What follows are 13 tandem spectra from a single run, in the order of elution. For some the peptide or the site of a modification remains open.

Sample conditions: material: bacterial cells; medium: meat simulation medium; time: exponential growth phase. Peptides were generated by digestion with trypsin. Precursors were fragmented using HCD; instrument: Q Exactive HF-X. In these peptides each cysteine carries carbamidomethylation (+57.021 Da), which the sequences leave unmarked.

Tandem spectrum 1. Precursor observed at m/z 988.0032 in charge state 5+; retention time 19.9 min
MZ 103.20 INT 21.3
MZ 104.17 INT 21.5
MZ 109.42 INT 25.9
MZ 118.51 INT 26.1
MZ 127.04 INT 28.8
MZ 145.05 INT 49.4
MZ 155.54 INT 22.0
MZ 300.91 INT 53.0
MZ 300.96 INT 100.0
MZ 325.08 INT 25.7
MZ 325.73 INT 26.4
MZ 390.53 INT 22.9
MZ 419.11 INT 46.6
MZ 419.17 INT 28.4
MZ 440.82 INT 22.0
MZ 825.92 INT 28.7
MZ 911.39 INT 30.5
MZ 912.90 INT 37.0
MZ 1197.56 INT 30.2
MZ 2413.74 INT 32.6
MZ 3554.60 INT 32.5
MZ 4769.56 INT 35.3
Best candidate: not identified

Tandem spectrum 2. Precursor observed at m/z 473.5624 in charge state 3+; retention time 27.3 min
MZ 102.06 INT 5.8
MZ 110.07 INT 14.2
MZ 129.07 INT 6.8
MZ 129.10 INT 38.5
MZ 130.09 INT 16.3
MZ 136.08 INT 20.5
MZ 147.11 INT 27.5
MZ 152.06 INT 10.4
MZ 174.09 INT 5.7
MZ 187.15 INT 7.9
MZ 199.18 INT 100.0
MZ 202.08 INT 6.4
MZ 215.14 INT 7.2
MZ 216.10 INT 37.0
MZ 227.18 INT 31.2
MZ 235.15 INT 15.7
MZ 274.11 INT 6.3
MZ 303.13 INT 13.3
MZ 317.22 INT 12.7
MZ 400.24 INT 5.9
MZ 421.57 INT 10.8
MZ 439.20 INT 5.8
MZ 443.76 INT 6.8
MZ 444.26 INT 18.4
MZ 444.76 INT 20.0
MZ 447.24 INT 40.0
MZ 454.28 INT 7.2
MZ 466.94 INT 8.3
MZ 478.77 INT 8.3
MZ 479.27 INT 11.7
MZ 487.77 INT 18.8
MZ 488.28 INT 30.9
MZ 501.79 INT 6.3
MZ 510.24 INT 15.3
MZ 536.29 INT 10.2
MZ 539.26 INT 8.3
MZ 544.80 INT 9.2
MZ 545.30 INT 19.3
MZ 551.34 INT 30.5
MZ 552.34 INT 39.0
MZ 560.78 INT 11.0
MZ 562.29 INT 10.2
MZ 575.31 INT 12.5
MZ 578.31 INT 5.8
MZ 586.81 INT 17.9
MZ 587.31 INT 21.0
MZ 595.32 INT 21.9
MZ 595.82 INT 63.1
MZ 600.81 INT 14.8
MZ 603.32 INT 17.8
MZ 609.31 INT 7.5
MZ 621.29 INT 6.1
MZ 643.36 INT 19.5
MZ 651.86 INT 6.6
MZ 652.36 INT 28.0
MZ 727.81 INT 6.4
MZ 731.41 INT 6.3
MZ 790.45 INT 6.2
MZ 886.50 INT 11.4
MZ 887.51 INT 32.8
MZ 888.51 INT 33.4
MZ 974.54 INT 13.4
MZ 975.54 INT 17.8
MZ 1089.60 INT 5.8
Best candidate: unidentified

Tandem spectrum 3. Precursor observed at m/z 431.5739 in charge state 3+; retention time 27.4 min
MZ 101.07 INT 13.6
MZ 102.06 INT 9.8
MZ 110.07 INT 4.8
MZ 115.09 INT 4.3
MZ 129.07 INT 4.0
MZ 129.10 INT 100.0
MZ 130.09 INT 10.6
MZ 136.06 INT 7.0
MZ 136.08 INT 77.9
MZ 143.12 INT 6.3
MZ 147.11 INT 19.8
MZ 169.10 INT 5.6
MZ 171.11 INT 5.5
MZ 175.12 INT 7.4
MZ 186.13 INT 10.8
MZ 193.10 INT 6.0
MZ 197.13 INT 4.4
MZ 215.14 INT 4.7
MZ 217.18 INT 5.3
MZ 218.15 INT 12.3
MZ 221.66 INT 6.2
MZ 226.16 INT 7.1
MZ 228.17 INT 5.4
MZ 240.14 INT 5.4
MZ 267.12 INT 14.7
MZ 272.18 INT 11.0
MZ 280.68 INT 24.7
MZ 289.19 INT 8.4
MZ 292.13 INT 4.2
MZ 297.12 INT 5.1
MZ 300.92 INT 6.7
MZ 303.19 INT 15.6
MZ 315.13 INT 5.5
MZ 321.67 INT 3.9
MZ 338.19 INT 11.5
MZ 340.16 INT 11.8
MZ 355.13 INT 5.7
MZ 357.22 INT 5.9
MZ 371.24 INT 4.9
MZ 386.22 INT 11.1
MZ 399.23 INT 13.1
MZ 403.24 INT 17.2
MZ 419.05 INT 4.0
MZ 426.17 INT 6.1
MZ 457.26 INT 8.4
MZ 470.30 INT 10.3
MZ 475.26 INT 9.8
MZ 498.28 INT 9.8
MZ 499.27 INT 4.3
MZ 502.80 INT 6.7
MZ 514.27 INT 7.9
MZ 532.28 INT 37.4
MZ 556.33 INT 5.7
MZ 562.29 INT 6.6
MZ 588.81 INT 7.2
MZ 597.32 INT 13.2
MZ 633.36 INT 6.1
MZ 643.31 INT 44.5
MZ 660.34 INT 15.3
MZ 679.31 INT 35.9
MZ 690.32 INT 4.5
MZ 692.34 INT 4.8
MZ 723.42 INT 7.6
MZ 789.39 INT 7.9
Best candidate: unassigned

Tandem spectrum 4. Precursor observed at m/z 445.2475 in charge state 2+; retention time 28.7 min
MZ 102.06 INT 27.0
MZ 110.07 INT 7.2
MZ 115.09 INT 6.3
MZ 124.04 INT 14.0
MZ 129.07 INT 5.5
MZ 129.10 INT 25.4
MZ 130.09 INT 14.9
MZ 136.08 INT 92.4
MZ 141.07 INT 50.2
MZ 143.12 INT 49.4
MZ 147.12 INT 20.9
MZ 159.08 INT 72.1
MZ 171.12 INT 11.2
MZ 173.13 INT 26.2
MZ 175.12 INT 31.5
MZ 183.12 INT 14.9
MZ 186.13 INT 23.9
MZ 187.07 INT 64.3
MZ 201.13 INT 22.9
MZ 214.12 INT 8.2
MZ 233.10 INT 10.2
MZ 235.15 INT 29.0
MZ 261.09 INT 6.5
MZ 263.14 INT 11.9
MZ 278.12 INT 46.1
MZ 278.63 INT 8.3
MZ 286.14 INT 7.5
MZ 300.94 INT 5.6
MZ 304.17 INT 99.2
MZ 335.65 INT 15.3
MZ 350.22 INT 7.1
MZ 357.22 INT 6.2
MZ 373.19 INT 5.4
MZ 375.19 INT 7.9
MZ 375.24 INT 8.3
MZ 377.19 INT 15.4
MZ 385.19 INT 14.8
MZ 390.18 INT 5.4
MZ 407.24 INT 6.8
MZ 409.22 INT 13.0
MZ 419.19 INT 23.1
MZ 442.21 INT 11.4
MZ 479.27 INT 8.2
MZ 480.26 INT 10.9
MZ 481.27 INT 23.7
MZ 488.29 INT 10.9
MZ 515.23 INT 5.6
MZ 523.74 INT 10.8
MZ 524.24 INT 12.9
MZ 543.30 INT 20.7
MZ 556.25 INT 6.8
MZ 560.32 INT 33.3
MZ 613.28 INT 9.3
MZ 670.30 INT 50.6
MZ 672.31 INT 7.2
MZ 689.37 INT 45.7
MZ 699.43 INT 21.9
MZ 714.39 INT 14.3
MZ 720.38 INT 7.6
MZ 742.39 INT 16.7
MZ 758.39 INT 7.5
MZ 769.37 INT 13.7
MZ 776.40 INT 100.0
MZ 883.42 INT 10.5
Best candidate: ISENASLR
Confidence in the match: very likely
Fragment annotation: y7 = 776.40, y6 = 689.37, y5 = 560.32, y1 = 175.12, E immonium = 102.06, a2 = 173.13, b2 = 201.13, y5-NH3 = 543.30, b2-H2O = 183.12, y3 = 375.24, y7-H2O = 758.39

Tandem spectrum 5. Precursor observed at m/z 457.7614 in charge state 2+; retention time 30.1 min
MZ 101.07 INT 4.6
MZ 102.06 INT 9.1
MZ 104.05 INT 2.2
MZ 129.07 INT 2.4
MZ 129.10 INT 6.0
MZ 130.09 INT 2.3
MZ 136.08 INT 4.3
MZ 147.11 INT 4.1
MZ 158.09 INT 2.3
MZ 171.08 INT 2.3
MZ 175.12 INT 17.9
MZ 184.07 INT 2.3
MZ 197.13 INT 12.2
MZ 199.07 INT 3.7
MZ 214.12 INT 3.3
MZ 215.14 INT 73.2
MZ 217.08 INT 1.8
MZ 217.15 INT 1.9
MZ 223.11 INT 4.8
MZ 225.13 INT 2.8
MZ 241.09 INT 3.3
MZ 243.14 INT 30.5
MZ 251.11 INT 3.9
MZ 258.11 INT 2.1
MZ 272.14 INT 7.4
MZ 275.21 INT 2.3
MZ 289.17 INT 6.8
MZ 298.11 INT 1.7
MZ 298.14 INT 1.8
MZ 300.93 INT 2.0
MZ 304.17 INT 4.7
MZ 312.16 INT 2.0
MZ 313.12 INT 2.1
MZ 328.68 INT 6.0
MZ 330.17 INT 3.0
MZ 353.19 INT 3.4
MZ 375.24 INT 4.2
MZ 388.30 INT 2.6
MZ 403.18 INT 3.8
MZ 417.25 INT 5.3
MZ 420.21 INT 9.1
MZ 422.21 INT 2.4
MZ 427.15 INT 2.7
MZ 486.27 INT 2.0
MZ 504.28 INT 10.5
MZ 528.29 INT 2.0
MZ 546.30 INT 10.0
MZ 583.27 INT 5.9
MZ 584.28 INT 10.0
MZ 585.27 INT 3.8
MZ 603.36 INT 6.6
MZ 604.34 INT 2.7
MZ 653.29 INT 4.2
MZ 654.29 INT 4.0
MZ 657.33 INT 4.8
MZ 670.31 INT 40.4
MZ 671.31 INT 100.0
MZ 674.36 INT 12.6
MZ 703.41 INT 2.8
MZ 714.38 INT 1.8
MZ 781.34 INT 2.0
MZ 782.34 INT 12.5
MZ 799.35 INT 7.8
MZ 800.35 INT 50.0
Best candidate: no reliable match

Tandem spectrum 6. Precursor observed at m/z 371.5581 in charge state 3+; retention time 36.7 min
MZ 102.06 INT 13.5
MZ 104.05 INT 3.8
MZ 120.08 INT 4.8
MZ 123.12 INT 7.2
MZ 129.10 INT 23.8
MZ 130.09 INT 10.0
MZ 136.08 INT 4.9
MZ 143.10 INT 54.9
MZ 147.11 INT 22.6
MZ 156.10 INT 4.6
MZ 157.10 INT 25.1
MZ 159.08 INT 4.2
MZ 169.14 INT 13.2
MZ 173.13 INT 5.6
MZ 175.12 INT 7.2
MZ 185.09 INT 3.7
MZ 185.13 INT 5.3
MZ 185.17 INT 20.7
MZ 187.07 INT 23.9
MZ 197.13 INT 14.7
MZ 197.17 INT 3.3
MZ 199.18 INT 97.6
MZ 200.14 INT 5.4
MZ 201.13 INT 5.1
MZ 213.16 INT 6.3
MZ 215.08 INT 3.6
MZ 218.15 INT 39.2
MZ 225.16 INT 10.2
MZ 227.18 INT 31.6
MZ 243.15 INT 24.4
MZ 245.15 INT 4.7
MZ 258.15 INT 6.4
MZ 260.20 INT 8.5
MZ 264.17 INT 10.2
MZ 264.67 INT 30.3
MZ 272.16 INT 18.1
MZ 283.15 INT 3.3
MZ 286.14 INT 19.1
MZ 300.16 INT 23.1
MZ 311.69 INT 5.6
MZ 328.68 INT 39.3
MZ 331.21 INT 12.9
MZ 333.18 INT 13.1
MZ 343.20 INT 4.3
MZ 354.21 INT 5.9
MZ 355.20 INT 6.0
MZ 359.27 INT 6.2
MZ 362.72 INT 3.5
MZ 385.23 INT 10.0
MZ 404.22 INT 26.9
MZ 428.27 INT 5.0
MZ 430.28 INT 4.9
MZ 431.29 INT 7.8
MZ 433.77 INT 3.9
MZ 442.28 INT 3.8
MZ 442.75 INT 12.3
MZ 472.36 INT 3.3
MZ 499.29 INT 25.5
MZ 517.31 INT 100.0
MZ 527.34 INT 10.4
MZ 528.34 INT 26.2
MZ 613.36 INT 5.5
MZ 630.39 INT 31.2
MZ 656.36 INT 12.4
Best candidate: none found

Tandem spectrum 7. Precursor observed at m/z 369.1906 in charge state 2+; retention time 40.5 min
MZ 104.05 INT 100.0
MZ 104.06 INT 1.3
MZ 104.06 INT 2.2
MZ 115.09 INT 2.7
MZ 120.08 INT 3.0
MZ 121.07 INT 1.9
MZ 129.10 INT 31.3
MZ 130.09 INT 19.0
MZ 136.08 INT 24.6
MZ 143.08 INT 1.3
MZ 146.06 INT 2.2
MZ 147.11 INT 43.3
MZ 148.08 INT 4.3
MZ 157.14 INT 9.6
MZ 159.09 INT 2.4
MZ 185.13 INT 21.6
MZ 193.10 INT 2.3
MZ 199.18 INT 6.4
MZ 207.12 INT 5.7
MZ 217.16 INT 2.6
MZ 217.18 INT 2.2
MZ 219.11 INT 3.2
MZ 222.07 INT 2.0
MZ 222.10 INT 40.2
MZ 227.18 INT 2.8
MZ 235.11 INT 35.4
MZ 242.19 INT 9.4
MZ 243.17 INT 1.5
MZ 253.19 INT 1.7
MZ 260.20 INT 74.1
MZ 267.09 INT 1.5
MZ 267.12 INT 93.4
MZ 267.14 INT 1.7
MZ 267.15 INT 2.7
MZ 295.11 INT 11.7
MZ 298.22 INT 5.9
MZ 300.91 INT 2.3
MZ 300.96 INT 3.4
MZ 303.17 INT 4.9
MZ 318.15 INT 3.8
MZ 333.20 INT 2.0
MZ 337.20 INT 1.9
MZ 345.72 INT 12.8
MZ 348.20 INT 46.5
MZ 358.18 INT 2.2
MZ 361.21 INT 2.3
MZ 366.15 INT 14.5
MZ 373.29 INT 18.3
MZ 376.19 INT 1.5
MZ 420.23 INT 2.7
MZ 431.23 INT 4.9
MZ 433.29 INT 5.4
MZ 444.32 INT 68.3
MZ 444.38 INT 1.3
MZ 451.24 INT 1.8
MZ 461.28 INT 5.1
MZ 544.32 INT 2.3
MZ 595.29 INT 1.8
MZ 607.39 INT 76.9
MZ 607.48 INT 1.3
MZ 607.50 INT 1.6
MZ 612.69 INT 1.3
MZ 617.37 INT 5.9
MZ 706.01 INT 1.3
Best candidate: none found

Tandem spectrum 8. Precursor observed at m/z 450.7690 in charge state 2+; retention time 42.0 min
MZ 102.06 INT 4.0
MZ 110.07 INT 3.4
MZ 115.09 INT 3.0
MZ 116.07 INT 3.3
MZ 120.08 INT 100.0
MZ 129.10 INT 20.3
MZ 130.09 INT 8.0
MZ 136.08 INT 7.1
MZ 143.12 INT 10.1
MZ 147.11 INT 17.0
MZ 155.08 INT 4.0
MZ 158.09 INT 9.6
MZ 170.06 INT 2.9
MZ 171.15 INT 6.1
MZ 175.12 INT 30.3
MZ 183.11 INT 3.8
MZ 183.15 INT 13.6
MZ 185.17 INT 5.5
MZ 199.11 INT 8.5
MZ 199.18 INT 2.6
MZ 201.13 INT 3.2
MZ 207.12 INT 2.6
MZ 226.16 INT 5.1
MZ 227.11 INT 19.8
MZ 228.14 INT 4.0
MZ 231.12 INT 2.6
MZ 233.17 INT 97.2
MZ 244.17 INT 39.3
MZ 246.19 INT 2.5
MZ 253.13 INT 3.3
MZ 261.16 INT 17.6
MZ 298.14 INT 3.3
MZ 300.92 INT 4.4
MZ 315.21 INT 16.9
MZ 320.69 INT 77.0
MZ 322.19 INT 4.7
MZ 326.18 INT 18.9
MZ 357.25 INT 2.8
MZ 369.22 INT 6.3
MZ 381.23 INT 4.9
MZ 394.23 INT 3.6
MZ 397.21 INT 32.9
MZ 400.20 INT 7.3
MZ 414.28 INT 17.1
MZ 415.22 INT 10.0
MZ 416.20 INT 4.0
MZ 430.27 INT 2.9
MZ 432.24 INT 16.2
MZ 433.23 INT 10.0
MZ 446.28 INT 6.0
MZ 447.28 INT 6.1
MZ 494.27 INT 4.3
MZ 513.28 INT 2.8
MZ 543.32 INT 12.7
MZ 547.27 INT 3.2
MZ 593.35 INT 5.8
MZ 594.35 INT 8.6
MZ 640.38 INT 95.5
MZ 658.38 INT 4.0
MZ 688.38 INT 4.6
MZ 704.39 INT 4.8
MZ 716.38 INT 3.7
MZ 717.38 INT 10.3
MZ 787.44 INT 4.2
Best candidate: LFPEVAPK
Confidence in the match: near certain
Source protein: Peptidyl-prolyl cis-trans isomerase (CKN69_05290, A0A2R8A264); Position in protein: 31-38
Fragment annotation: F immonium = 120.08, a2 = 233.17, y6 = 640.38, y6++ = 320.69, y2 = 244.17, internal-PEVA = 397.21, y1-H2O = 129.10, internal-PE = 227.11, internal-PEV = 326.18, b2 = 261.16, y4 = 414.28, y1 = 147.11, y3 = 315.21, y5 = 543.32, internal-PE-CO = 199.11, y1-NH3 = 130.09, y2-H2O = 226.16, internal-PEVAP = 494.27, y7 = 787.44, E immonium = 102.06, y7++ = 394.23

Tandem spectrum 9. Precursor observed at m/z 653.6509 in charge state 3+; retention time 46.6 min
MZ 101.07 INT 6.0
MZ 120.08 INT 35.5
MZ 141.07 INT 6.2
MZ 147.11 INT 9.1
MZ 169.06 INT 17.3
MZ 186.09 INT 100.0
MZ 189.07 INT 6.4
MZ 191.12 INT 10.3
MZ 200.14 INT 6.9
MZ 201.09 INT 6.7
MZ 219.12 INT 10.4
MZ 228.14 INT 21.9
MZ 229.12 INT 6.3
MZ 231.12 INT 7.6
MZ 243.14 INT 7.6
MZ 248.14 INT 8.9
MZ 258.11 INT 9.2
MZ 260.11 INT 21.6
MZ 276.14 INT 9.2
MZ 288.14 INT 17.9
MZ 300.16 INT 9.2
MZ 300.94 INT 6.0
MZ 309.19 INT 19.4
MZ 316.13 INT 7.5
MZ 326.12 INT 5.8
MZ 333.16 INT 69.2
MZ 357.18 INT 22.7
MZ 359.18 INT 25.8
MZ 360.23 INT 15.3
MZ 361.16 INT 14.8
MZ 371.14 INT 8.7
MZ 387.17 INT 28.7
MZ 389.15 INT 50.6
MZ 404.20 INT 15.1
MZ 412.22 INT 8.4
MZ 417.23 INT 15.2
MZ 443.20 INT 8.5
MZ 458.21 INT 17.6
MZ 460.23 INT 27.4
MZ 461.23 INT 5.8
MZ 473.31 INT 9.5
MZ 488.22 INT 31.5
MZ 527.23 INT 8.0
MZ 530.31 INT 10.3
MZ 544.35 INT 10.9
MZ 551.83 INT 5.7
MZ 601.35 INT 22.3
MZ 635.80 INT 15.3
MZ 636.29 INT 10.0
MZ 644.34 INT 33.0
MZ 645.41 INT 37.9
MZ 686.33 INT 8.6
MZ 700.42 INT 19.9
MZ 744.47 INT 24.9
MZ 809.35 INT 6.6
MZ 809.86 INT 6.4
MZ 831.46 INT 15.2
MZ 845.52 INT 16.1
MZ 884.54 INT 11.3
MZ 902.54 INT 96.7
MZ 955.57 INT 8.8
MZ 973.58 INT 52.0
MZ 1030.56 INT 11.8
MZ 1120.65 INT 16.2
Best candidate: not identified

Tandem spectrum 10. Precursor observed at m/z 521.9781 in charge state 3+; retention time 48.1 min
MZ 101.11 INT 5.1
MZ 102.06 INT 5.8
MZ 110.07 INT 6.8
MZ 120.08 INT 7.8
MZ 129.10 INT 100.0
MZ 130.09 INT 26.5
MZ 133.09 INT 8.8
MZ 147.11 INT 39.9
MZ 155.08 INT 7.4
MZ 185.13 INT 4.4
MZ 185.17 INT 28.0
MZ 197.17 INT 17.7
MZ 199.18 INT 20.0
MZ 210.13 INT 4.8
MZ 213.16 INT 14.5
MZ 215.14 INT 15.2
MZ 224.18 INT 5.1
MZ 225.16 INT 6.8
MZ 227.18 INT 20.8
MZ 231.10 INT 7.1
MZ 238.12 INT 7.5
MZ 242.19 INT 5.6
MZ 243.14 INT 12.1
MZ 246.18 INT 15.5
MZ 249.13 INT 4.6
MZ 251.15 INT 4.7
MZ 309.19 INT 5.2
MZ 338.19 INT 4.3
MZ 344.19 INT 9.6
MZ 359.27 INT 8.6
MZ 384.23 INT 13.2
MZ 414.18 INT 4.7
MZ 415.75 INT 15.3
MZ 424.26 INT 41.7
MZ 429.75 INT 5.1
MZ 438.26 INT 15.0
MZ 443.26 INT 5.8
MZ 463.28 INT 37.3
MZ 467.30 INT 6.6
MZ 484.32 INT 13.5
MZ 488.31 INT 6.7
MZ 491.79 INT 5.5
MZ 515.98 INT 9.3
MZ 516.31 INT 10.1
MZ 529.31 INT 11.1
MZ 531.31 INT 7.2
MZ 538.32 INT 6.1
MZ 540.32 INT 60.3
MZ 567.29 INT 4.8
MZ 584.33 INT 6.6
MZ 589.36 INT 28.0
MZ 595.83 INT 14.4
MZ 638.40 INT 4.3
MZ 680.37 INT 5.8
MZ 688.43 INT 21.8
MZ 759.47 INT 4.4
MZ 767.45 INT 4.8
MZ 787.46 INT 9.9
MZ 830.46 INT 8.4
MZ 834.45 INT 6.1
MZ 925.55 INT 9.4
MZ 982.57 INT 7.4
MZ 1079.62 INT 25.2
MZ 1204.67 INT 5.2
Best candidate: no peptide assigned

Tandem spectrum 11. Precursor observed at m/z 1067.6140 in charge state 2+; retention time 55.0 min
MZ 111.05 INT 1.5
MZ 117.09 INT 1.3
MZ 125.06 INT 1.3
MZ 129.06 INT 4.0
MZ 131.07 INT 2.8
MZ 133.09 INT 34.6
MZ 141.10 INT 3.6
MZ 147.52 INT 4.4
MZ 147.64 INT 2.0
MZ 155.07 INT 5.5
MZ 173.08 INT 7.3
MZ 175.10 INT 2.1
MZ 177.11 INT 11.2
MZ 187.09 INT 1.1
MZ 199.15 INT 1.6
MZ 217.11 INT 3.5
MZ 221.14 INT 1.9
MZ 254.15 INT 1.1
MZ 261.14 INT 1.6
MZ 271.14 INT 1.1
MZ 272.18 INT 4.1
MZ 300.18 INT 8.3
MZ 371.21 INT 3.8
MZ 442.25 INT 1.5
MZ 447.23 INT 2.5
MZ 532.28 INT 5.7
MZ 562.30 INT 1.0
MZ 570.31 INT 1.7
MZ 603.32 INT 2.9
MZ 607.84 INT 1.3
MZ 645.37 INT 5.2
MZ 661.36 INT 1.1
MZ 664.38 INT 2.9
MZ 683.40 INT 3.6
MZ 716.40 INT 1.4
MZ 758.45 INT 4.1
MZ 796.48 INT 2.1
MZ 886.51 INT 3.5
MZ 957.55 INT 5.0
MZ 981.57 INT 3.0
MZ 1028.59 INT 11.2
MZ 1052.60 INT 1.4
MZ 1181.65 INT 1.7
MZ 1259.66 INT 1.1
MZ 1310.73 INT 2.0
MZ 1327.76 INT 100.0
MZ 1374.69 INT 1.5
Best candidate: no peptide assigned

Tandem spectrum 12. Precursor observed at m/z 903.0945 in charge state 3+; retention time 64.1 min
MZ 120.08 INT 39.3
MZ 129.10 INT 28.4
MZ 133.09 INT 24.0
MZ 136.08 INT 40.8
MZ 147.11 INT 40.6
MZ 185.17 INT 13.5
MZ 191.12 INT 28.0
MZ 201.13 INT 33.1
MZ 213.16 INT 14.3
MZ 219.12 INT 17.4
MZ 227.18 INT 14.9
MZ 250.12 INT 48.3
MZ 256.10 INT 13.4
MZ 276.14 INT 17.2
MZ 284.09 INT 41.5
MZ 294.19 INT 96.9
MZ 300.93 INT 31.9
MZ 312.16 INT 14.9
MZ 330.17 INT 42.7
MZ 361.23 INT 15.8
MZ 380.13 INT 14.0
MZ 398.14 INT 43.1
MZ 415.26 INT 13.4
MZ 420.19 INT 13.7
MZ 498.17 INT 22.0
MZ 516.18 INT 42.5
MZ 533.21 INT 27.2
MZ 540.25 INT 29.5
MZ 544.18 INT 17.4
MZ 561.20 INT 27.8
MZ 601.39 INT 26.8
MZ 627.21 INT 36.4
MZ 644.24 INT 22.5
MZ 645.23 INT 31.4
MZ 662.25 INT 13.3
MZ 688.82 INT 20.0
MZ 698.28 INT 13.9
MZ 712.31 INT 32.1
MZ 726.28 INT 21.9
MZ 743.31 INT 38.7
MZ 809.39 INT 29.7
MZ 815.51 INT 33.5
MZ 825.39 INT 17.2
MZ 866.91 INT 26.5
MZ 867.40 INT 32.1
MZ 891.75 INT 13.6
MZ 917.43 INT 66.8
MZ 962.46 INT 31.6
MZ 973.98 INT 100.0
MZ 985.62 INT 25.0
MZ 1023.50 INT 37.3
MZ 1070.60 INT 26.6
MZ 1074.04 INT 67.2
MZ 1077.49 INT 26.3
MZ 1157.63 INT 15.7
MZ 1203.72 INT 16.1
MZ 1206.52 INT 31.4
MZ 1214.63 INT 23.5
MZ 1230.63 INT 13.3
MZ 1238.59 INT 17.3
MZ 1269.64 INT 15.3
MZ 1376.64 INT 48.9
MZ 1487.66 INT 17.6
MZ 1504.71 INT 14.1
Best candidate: unknown

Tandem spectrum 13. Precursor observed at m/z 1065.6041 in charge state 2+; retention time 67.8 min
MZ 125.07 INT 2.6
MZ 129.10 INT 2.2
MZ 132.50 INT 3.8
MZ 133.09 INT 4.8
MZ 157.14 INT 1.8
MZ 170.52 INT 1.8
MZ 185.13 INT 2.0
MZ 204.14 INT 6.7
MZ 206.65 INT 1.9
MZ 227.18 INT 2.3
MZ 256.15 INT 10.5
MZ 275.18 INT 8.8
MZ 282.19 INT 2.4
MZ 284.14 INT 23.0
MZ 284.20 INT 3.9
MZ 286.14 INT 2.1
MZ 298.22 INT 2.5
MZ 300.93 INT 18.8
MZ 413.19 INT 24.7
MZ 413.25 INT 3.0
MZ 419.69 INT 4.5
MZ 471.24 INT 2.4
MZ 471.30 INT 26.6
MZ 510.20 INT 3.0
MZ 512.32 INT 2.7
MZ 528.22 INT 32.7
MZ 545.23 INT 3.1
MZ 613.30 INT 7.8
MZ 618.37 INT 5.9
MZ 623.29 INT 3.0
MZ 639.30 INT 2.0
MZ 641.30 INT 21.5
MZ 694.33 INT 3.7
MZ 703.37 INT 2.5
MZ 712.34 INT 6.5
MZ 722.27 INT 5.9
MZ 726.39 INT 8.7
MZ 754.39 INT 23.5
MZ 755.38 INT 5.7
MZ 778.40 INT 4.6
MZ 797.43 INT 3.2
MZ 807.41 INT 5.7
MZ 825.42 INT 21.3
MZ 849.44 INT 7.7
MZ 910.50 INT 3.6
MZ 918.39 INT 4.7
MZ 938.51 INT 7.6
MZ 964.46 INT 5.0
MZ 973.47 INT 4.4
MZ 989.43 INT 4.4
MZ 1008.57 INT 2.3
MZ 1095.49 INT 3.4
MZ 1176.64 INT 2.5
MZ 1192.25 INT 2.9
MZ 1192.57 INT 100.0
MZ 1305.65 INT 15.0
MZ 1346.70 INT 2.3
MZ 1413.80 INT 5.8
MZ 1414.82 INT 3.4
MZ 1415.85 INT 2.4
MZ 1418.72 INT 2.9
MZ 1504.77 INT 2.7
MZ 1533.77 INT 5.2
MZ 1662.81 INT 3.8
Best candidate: none found